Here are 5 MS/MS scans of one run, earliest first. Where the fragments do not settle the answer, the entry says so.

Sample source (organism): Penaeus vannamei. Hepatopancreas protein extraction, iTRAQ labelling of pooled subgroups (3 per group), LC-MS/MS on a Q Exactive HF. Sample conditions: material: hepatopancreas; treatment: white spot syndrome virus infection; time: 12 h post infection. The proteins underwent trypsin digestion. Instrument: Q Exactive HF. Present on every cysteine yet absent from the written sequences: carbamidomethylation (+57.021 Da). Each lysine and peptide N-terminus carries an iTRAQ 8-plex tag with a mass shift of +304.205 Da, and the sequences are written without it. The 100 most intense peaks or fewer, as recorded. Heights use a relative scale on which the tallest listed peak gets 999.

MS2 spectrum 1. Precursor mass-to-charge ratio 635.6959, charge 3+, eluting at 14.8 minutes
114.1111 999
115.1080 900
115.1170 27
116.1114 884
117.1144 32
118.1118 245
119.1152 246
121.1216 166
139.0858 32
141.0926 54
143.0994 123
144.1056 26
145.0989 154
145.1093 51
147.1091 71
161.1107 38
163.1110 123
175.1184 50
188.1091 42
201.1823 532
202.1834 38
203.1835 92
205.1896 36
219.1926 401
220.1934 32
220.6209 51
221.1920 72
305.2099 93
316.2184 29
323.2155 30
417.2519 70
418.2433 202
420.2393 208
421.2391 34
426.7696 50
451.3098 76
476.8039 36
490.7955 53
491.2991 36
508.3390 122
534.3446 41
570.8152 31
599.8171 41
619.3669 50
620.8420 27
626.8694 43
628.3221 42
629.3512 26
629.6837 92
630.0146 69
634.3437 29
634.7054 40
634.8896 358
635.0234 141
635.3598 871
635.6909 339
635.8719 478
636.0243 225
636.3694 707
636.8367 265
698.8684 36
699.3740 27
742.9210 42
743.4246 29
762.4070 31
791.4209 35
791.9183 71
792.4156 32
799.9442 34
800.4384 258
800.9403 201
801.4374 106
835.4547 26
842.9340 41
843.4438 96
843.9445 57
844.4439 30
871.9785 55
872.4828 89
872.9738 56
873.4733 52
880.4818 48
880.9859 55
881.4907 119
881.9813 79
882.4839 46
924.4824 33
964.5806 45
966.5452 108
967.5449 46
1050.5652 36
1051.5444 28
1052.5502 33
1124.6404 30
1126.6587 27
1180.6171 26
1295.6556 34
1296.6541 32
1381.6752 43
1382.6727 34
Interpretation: DKQCQQGK isolated at M+1
Probability correct: 0.99
PTMs: only the fixed ones; Order not fixed by the main ion series: none
What each peak is: {"114.1111": "reporter", "115.1080": "reporter", "116.1114": "reporter", "635.3598": "precursor+++", "635.6909": "precursor+++ isotope", "119.1152": "reporter", "118.1118": "reporter", "636.0243": "precursor+++ 2nd isotope", "420.2393": "b1", "121.1216": "reporter", "508.3390": "y2", "305.2099": "tag ion", "629.6837": "precursor-NH3+++", "451.3098": "y1", "630.0146": "precursor-NH3+++ isotope", "490.7955": "b3++", "426.7696": "b2++", "619.3669": "y3-NH3", "742.9210": "y7++", "698.8684": "b6++", "491.2991": "b3++ isotope", "421.2391": "b1 isotope", "1052.5502": "y6", "924.4824": "y5", "117.1144": "reporter", "570.8152": "b4++", "743.4246": "y7++ isotope", "699.3740": "b6++ isotope", "115.1170": "reporter", "629.3512": "precursor-H2O+++"}

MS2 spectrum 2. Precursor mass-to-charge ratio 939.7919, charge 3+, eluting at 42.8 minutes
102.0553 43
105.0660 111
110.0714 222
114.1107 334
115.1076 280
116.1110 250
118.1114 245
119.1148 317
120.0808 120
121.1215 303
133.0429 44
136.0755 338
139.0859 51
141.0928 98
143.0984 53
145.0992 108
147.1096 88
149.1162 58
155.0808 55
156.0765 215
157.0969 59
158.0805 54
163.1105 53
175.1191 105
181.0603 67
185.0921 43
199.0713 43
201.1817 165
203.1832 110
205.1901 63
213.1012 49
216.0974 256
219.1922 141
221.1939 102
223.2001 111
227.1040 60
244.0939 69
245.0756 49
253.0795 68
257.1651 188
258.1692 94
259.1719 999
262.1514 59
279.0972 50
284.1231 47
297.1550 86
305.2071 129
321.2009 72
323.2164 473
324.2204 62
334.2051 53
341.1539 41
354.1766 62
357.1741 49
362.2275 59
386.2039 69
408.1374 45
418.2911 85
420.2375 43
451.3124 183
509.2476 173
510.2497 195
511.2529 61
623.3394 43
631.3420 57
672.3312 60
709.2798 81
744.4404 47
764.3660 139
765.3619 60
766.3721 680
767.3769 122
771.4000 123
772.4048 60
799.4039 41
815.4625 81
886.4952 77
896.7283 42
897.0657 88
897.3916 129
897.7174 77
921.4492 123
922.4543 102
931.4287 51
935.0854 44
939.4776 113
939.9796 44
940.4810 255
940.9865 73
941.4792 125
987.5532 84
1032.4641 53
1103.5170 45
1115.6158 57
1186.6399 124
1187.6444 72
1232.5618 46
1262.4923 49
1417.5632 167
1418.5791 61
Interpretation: GM[Oxidation]YVCTAEN[Deamidated]AGGVAQTAAIVEVER
Probability correct: 0.75
Lower-ranked matches: GM[Oxidation]YVCTAENAGGVAQTAAIVEVER isolated at M+1 [0.15]
What each peak is for the leading candidate: {"136.0755": "imm. Y", "114.1107": "reporter", "119.1148": "reporter", "121.1215": "reporter", "115.1076": "reporter", "116.1110": "reporter", "118.1114": "reporter", "1186.6399": "y11", "771.4000": "b4", "175.1191": "y1", "987.5532": "y9", "815.4625": "y7", "886.4952": "y8", "1187.6444": "y11 isotope", "386.2039": "y3-NH3", "672.3312": "b3", "772.4048": "b4 isotope", "631.3420": "y5", "1115.6158": "y10", "931.4287": "b5", "1232.5618": "b8", "1103.5170": "b7", "133.0429": "imm. C(cam)", "102.0553": "imm. E"}

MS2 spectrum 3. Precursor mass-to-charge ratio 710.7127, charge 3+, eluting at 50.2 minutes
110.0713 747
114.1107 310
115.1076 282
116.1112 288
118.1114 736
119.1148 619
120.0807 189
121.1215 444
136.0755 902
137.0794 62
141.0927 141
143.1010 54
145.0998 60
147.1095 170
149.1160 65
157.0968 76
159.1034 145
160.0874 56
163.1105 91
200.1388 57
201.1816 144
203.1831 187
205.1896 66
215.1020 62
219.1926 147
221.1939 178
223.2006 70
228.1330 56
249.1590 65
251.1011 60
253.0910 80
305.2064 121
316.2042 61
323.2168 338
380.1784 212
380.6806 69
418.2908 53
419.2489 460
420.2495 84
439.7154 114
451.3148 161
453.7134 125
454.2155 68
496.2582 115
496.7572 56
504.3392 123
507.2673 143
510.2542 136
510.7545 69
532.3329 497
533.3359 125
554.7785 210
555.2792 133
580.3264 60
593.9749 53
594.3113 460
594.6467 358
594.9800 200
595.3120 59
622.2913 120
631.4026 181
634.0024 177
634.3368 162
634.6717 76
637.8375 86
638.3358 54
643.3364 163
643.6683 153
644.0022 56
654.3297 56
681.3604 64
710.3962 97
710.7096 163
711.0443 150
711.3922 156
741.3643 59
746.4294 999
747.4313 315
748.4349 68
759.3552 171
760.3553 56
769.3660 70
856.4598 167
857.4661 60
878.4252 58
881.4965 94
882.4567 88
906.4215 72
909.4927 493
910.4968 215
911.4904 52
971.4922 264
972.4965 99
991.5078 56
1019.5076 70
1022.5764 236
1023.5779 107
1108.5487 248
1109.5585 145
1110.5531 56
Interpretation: NLVDYIHDSGEEK isolated at M+3
Probability correct: 0.99
PTMs: only the fixed ones; Order not fixed by the main ion series: G10-E12
What each peak is: {"746.4294": "b4", "136.0755": "imm. Y", "110.0713": "imm. H", "118.1114": "reporter", "119.1148": "reporter", "532.3329": "b2", "909.4927": "b5", "419.2489": "b1", "121.1215": "reporter", "747.4313": "b4 isotope", "114.1107": "reporter", "116.1112": "reporter", "115.1076": "reporter", "1022.5764": "b6", "910.4968": "b5 isotope", "631.4026": "b3", "451.3148": "y1", "533.3359": "b2 isotope", "504.3392": "a2", "1023.5779": "b6 isotope", "881.4965": "a5", "637.8375": "b8++", "420.2495": "b1 isotope", "253.0910": "int(HD)", "748.4349": "b4 2nd isotope", "681.3604": "b9++", "137.0794": "imm. Y isotope", "215.1020": "int(VD)", "580.3264": "b7++", "638.3358": "b8++ isotope"}

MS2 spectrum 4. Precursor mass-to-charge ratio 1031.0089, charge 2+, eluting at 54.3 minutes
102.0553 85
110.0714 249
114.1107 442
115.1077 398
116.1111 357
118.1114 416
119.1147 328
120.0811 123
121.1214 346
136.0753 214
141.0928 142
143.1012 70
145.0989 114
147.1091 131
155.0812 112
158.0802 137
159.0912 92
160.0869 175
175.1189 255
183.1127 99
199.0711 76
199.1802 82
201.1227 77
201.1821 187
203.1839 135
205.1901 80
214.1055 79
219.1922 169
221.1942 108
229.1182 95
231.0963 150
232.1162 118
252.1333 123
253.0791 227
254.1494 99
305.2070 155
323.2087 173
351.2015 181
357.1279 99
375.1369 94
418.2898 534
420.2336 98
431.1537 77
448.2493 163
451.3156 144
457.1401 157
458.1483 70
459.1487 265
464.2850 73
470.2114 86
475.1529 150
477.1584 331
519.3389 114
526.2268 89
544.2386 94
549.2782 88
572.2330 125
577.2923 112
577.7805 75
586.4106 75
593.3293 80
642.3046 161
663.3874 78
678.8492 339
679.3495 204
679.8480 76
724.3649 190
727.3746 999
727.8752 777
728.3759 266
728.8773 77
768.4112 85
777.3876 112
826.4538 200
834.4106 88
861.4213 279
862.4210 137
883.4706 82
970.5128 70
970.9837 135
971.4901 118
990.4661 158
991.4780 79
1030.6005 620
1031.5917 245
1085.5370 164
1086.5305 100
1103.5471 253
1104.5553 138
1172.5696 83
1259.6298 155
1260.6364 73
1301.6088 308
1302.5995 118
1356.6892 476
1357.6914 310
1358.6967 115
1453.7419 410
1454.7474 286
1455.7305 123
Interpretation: LTSGYGSDSEVTELLDA
Probability correct: 0.90
PTMs: only the fixed ones; Cleavage: one end was not made by the enzyme; Order not fixed by the main ion series: S3-G4, V11-A17
What each peak is: {"418.2898": "b1", "114.1107": "reporter", "118.1114": "reporter", "115.1077": "reporter", "116.1111": "reporter", "121.1214": "reporter", "119.1147": "reporter", "1301.6088": "b10", "136.0753": "imm. Y", "826.4538": "b5", "1085.5370": "b8", "519.3389": "b2", "102.0553": "imm. E", "1172.5696": "b9", "883.4706": "b6", "663.3874": "b4", "970.5128": "b7"}

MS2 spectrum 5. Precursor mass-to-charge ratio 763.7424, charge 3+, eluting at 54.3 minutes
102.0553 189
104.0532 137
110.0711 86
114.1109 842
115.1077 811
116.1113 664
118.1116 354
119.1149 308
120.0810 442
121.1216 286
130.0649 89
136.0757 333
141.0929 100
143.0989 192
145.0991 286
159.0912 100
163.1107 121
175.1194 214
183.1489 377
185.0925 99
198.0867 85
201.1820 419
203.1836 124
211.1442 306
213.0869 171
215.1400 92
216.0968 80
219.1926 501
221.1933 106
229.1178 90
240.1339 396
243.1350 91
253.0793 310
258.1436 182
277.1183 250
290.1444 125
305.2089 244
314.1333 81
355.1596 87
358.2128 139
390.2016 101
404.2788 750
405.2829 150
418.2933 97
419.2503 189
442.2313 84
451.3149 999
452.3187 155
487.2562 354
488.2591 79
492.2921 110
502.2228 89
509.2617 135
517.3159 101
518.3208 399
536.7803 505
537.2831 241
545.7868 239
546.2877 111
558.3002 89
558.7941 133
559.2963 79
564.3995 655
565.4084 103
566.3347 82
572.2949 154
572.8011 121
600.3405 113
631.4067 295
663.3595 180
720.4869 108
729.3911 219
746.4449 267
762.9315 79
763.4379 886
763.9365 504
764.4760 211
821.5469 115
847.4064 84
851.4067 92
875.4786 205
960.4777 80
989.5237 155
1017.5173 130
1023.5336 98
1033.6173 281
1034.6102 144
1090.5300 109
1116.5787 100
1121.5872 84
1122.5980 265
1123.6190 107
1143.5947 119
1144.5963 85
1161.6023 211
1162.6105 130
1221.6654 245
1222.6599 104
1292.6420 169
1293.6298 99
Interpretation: TQEPQEVLVLTMLPDDR isolated at M+1
Probability correct: 0.85
Lower-ranked matches: something else [0.15]
PTMs: only the fixed ones; Order not fixed by the main ion series: T1-E3, P4-E6, L8-V9, T11-L13, P14-D15
What each peak is: {"114.1109": "reporter", "115.1077": "reporter", "116.1113": "reporter", "118.1116": "reporter", "119.1149": "reporter", "121.1216": "reporter", "305.2089": "tag ion", "175.1194": "y1", "102.0553": "imm. E", "663.3595": "b3", "989.5237": "a6", "104.0532": "imm. M", "1017.5173": "b6", "290.1444": "y2", "1116.5787": "b7", "502.2228": "y4", "847.4064": "y7", "960.4777": "y8"}